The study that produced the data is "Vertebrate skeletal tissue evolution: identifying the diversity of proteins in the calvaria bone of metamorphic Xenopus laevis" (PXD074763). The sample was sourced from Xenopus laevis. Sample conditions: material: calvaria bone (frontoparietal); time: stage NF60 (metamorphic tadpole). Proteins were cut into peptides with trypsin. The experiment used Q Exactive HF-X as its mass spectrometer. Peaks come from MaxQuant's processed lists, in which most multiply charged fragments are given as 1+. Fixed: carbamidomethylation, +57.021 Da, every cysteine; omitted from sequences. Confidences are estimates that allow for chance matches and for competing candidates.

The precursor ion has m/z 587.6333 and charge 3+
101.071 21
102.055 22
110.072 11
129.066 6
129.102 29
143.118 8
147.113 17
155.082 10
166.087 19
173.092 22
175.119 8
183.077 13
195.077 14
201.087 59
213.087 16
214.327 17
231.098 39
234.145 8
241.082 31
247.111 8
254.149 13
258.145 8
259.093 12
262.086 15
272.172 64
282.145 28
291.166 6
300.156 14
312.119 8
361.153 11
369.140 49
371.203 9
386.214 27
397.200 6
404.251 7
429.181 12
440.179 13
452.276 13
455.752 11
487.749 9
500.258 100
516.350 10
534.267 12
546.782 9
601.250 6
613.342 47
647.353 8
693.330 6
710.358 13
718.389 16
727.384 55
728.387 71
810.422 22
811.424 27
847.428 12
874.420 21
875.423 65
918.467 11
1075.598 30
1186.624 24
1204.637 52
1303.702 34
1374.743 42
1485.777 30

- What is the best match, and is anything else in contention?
  EEQAVEGDCKVKLQK
P(correct): 99%

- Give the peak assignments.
  y10	1204.637
b3-H2O	369.140
y12	1374.743
a2	231.098
y11	1303.702
b2-H2O	241.082
y13-NH3	1485.777
y9	1075.598
y1-H2O	129.102
internal-AVE-H2O	282.145
y10-H2O	1186.624
a1	102.055
immonium Q	101.071
y1	147.113
internal-AVE	300.156
y7²⁺	452.276
b4-H2O	440.179
b2	259.093
y4	516.350
y2-NH3	258.145

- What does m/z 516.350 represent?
  m/z 516.350, ion y4, the last 4 residues (KLQK), charge 1+.

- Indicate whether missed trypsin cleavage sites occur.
  2 in total, after K10 and K12.

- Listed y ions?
  y1, y4, y7, y9, y10, y11 and y12.

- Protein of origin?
  Cystatin fetuin-A-type domain-containing protein (XELAEV_18029649mg, A0A974CTW0), residues 122 to 136; number of other genes with the same peptide: 1.